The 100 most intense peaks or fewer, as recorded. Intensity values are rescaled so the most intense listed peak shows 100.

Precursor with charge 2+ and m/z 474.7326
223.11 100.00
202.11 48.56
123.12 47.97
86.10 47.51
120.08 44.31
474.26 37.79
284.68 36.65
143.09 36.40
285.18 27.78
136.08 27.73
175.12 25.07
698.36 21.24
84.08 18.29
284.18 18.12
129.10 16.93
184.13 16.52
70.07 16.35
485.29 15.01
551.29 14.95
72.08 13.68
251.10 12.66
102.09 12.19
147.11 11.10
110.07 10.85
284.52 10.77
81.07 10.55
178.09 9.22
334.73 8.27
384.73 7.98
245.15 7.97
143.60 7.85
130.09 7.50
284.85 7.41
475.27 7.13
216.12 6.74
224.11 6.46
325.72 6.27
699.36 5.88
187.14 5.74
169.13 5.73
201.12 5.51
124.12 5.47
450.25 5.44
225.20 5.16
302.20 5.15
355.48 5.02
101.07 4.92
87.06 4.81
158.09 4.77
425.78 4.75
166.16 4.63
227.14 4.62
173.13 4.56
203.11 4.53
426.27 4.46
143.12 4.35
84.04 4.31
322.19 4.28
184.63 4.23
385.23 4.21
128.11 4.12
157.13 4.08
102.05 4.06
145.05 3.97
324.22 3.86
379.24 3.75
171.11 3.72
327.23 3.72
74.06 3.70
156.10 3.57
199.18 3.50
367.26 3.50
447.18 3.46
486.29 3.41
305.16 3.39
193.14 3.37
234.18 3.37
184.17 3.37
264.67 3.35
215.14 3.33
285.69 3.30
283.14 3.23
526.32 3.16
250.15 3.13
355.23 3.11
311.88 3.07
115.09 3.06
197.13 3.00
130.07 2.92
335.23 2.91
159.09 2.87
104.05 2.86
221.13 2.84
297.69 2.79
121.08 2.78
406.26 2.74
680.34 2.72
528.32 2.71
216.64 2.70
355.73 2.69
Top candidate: SYFTQFR [0.99]
Modifications: none
Chemical formula: C45H61N11O12
Explained intensity: 28%
Backbone bonds with an ion: 5 of 6
Observed mass: 947.451 Da
Residues whose order the peaks leave open: S1-Y2
Peak labels: 74.06 (immonium T); 84.04 (immonium Q-NH3); 101.07 (immonium Q); 120.08 (immonium F); 121.08 (immonium F iso1); 136.08 (immonium Y); 158.09 (y(1)-NH3); 175.12 (y(1)); 223.11 (a(2)); 224.11 (a(2) iso1); 251.10 (b(2)); 305.16 (y(2)-NH3); 322.19 (y(2)); 450.25 (y(3)); 551.29 (y(4)); 698.36 (y(5)); 699.36 (y(5) iso1)

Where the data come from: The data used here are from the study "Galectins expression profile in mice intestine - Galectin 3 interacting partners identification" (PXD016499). The sample material stems from Mus musculus. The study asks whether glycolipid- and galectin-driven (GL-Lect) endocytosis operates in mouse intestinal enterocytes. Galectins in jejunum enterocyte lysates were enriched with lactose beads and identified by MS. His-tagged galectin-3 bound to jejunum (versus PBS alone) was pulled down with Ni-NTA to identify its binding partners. Experimental condition: strain: C57BL/6; material: jejunum enterocytes. Protein digestion was performed with trypsin. Acquired with HCD fragmentation.